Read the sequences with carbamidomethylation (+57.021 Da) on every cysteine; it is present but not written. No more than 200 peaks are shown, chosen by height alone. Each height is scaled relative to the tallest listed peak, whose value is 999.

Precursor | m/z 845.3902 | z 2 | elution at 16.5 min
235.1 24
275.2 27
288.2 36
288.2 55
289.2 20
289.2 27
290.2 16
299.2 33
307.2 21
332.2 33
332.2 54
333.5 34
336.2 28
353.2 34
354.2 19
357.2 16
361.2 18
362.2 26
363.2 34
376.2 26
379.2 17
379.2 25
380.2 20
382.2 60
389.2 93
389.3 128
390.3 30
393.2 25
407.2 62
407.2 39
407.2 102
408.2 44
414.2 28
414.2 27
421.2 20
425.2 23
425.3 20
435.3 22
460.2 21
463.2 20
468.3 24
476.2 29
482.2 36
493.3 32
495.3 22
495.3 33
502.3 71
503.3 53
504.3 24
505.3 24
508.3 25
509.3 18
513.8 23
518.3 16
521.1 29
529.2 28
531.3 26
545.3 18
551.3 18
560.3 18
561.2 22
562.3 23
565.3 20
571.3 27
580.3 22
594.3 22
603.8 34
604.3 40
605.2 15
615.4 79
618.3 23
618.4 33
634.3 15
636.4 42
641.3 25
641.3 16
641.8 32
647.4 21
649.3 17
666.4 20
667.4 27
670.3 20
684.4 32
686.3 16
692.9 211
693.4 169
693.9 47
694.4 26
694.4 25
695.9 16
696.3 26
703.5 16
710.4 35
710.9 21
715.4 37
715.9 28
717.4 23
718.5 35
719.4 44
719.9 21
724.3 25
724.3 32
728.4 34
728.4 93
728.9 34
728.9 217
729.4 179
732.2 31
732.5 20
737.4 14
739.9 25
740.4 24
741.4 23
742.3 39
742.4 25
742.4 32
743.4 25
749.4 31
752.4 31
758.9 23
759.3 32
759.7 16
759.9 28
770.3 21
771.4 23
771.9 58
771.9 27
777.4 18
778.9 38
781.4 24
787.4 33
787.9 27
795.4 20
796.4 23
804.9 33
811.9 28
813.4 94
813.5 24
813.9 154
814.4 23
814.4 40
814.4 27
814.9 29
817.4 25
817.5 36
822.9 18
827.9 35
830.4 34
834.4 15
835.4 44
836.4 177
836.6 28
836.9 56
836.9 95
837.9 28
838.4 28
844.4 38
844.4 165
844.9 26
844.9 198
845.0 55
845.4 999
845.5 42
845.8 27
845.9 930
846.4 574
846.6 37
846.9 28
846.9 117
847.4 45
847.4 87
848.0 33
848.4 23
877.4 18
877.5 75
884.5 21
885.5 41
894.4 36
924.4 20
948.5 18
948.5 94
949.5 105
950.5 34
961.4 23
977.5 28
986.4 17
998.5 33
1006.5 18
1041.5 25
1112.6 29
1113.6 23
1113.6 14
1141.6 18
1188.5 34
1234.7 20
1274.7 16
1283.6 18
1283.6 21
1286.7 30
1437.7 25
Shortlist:
#1 FSATN[Deamidated]GYAM[Oxidation]DLIGGGAK (confidence 0.55)
Ions assigned:
b2 235.1
y3 275.2
b3-H2O 288.2
y4 332.2
a4 379.2
y5 389.3
y5 13C 390.3
b4 407.2
y6 502.3
a6 551.3
b6-H2O 561.2
b6-NH3 562.3
y7 615.4
y14(2+) 692.9
b7-H2O 724.3
y15(2+) 728.4
b7 742.3
b8-H2O 795.4
b8-NH3 796.4
b8 813.4
precursor-H2O(2+) 836.4
y9 877.5
y10 948.5
b11 1188.5
y13 1283.6

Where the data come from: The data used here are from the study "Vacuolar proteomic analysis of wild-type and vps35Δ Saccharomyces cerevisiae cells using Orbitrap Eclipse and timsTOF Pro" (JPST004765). Sample: Saccharomyces cerevisiae. Sample conditions: strain: BY4741; material: isolated vacuoles; genotype: wild type; time: stationary phase. The enzyme used for digestion was trypsin. Expect fragment mass errors of up to 0.5 m/z.